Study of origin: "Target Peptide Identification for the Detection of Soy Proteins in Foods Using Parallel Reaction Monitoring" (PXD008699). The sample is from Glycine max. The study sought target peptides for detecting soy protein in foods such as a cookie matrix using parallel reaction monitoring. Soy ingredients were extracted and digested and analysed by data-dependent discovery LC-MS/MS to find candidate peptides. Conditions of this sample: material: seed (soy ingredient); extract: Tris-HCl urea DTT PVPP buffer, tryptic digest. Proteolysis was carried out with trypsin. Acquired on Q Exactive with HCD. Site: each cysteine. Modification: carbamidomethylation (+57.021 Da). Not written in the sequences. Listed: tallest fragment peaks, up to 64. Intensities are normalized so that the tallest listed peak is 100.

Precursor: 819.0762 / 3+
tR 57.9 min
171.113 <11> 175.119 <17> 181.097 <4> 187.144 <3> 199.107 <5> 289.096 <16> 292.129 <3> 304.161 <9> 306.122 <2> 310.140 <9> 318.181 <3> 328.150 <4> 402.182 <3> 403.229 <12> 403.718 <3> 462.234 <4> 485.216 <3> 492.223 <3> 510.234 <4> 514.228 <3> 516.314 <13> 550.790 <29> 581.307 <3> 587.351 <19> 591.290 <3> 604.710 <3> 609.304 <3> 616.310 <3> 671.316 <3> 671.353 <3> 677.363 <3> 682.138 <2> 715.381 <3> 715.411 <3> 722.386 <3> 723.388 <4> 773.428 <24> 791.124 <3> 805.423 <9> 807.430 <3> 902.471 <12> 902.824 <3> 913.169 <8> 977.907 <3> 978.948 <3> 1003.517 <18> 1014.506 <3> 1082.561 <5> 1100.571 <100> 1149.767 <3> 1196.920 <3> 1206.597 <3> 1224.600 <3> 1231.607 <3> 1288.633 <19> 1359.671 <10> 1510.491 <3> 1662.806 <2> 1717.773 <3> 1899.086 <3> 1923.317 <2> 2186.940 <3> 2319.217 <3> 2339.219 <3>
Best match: FGSFAVITLCAGMPTEWAIVER - very high, 99%
Calculated monoisotopic mass: 2454.2076 Da
Precursor mass error: -0.3 ppm
Explained intensity: 80%
Cleavages seen: 16 of 21
Taxon: Glycine max
Precursor neutral mass: 2454.207 Da
Order not shown by the fragments: F1-S3, F4-A5, T8-C10
Interpreted peaks: y9 at 1100.571 | y9++ at 550.790 | y6 at 773.428 | y11 at 1288.633 | y5 at 587.351 | y8 at 1003.517 | y1 at 175.119 | int. CAG at 289.096 | y4 at 516.314 | y3 at 403.229 | y7 at 902.471 | int. AV at 171.113 | y12 at 1359.671 | b8-H2O at 805.423 | y2 at 304.161 | int. PTE-H2O at 310.140 | int. PT at 199.107 | int. PT-H2O at 181.097 | int. PTE at 328.150 | b5 at 510.234 | b12-H2O at 1206.597 | int. FAV at 318.181 | a6 at 581.307 | b6 at 609.304 | b5-H2O at 492.223 | b3 at 292.129 | int. PTEW at 514.228 | y10++ at 616.310 | b7 at 722.386 | y10 at 1231.607 | b12 at 1224.600 | b6-H2O at 591.290 | int. LCAG at 402.182